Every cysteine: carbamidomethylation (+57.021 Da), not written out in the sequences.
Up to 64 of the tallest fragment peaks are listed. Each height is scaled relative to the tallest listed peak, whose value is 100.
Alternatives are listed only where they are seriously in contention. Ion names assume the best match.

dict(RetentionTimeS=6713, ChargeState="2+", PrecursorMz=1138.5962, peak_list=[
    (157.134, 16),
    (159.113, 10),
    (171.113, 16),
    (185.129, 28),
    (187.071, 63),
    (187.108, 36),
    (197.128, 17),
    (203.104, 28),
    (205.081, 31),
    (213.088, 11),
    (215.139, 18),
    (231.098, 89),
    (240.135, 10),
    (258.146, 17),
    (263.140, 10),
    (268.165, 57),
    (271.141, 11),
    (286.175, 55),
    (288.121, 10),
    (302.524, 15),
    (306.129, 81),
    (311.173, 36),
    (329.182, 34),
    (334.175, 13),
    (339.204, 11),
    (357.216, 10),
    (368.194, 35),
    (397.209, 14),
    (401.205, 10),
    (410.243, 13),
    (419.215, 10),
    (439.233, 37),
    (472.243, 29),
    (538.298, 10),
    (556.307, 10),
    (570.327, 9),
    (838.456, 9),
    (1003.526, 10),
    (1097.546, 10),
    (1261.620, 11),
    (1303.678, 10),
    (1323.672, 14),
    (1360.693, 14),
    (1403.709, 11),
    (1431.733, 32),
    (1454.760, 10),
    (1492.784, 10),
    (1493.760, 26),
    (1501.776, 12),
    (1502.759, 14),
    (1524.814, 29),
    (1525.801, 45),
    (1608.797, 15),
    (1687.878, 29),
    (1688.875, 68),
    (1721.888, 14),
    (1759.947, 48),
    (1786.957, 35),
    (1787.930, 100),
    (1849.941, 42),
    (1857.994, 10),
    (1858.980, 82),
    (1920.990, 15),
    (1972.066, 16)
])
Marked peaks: 159.11 a2 | 187.07 y2-H2O | 187.11 b2 | 205.08 y2 | 240.14 int SVA-H2O | 258.15 int SVA | 268.17 b3-H2O | 271.14 int AAGA | 286.18 b3 | 288.12 y3-H2O | 306.13 y3 | 329.18 int SVAA | 334.18 int AYV | 339.20 b4-H2O | 357.22 b4 | 401.21 y4-H2O | 410.24 b5-H2O | 419.22 y4 | 472.24 y5-H2O | 538.30 b7-H2O | 556.31 b7 | 1492.78 y14 | 1524.81 b16 | 1687.88 b17 | 1786.96 b18 | 1857.99 b19
Assignment: VSVAAGALDGLLDRDAYVALTEG, probability 99%
Modifications: none
Formula: C99H162N26O35
Calculated monoisotopic mass: 2275.1696 Da
Error: +3.6 ppm
Explained intensity: 39%
Cleavages seen: 11 of 22
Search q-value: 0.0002
Measured neutral mass: 2275.178 Da
Residues whose order the peaks leave open: V1-S2, A5-A7, L8-D9, G10-A16, E22-G23

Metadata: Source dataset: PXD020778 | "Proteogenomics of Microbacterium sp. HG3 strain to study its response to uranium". The specimen is from Microbacterium sp. The sample: strain: HG3. The protease here was trypsin. Which instrument? Q Exactive HF.